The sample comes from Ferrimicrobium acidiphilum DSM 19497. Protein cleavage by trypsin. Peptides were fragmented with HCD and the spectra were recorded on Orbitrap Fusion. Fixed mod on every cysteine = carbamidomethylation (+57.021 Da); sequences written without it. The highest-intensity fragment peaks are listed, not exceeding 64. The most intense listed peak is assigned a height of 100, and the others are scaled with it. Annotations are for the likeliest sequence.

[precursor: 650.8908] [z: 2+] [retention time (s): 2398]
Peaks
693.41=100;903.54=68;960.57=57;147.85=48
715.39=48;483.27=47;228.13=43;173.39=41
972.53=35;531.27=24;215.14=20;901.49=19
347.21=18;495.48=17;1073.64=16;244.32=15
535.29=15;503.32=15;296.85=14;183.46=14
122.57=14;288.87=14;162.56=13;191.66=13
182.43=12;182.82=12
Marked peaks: y(5) at 483.27 | y(7) at 693.41 | y(7)++ at 347.21 | y(9) at 903.54 | y(10) at 960.57 | y(11) at 1073.64 | b(2) at 228.13
Possible sequences: {"INLGPLPLPPGGR": 0.90}
Mods: none
Formula: C60H101N17O15
Calculated mass: 1299.7663 Da
Precursor mass error: +0.6 ppm
Share of listed intensity explained: 46%
Backbone bonds with an ion: 5 of 12
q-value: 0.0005
Source protein: Uncharacterized protein (FEAC_01460, A0A0D8FYK0)
Protein positions: 77-89
Observed mass: 1299.767 Da
Order not shown by the fragments: I1-N2, P5-L6, P7-L8, P9-R13